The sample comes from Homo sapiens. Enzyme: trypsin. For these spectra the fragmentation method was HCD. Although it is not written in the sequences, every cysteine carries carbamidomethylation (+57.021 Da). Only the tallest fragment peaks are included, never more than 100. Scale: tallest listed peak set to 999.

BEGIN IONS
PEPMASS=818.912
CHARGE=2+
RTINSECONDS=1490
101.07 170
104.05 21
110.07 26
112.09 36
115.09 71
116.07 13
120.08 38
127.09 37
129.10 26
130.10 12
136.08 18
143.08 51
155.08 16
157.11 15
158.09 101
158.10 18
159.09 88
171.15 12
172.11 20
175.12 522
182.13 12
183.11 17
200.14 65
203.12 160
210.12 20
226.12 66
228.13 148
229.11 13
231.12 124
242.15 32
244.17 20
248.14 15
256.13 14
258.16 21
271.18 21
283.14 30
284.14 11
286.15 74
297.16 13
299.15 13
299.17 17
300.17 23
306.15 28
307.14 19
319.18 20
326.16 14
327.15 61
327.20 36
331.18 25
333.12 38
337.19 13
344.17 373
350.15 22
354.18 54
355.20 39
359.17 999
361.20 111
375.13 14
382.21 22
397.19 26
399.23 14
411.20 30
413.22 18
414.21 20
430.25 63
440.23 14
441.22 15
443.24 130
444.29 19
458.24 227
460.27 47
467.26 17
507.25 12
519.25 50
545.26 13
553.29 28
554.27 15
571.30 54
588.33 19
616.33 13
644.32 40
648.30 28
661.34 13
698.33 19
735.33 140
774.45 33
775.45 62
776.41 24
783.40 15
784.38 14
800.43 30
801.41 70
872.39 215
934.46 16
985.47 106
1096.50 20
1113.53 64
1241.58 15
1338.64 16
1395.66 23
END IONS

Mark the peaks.
Imm-Q	101.07
Imm-H	110.07
Imm-R-NH3	112.09
a1	115.09
b1	143.08
y1-H2O	157.11
y1-NH3	158.09
y1	175.12
b2	242.15
a3	271.18
internal-GPQ	283.14
b3	299.17
internal-PQQ	354.18
internal-VGPQ	382.21
internal-GPQQ	411.20
internal-PQQL	467.26
b5-NH3	507.25
y4	519.25
y5	648.30
y12++	698.33
y6	735.33
y7	872.39
y8	985.47
y9-NH3	1096.50
y9	1113.53
y10	1241.58
y11	1338.64
y12	1395.66

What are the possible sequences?
[Carbamyl]-VVGPQQLHSETNER [near certain]

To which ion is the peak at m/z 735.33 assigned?
The annotation at m/z 735.33 is y6, which stands for the last 6 residues (SETNER), charge 1+.

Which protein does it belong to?
Mitochondrial import inner membrane translocase subunit Tim29 (TIMM29, Q9BSF4), residues 198 to 211.

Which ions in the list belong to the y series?
y1, y4, y5, y6, y7, y8, y9, y10, y11 and y12.

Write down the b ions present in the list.
b1, b2 and b3.